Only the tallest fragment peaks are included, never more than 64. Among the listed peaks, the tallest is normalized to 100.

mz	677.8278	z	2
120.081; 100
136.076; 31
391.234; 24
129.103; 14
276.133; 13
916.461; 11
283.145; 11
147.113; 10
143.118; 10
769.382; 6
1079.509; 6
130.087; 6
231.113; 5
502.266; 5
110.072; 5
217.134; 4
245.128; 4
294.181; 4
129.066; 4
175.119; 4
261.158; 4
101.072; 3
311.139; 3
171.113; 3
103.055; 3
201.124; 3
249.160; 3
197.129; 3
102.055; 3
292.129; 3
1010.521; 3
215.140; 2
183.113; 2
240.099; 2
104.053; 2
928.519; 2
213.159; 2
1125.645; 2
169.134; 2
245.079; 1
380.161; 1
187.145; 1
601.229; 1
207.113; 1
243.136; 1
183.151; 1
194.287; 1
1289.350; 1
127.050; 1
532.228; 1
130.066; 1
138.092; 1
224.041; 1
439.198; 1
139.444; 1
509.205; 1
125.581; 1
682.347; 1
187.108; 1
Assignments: y1 +K 147.113 | y2 +F 294.181 | y3 +P 391.234 | y5 +YQ 682.347 | y6 +S 769.382 | y7 +F 916.461 | y8 +Y 1079.509 | b2 +GA 129.066 | b3 +F 276.133 | b4 +Y 439.198 | y1-18 129.103 | y1-17 130.087 | y4-17 502.266 | a2 101.072 | int PF-28 217.134 | int PF 245.128 | int FY-28 283.145 | int YQ 292.129 | int FY 311.139 | imm F 120.081 | imm Y 136.076
ID: GAFYFSYQPFK
ID confidence: firm, 99%
Modifications: none
Calculated monoisotopic mass: 1353.6394 Da
From protein: DNA polymerase III subunit alpha (dnaE, O34623)
Location: 158-168
Species: Bacillus subtilis
Measured neutral mass: 1353.641 Da
Residues the ladder does not order: G1-A2, Y7-Q8

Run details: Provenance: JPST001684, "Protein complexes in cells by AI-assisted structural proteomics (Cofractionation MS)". The sample was prepared from Bacillus subtilis subsp. subtilis str. 168. Conditions of this sample: strain: 168. The proteins had been digested by trypsin. Run on Q Exactive.